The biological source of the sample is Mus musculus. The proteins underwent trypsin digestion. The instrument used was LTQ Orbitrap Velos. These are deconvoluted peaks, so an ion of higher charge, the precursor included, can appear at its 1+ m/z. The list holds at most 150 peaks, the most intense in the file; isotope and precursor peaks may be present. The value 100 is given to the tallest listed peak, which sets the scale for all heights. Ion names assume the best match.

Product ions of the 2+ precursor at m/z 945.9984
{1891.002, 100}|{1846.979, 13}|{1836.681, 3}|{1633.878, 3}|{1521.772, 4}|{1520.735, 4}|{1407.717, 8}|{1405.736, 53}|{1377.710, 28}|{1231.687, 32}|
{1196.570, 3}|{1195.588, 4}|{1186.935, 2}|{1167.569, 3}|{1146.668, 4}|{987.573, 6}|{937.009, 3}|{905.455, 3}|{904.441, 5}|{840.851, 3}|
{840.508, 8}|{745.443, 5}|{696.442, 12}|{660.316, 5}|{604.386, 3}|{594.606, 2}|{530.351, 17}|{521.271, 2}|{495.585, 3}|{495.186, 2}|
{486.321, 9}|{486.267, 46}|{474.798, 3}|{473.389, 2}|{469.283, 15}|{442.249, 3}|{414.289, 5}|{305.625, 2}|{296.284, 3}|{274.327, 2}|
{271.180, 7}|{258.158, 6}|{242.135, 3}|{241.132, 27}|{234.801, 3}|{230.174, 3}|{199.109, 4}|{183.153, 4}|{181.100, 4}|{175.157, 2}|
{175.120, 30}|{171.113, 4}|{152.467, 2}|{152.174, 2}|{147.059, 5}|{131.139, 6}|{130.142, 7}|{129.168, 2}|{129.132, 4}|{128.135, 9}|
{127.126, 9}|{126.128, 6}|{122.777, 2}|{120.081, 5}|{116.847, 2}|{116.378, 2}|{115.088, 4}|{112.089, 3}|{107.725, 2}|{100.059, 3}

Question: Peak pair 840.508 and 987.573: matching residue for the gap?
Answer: The observed gap, 147.065, agrees with the residue mass of phenylalanine (F), 147.068.

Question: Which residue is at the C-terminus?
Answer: Arginine [R].

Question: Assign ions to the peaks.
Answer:
175.120 → y1
696.442 → y6
840.508 → y8
987.573 → y9
1231.687 → y11
1405.736 → y12
258.158 → b2
486.267 → b4
660.316 → b5
904.441 → b7
271.180 → y2-17
469.283 → y4-17
241.132 → b2-17
937.009 → parent-18(2+)
1891.002 → parent
171.113 → internal PT-28
199.109 → internal PT
112.089 → imm(R-17)
120.081 → imm(F)
126.128 → reporter
127.126 → reporter
128.135 → reporter
129.132 → reporter
130.142 → reporter
131.139 → reporter
242.135 → b2-17+i

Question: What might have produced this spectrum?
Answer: TRLDC[Propionamide]PFFGSPIPTLR, 0.99

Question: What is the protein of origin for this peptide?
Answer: Neurofascin (Nfasc, Q810U3), residues 448 to 463.

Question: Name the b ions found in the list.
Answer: b2, b4, b5 and b7.

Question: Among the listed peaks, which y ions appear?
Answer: y1, y6, y8, y9, y11 and y12.

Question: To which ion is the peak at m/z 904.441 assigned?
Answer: The signal at m/z 904.441 is annotated b7: the first 7 residues (TRLDCPF), charge 1+.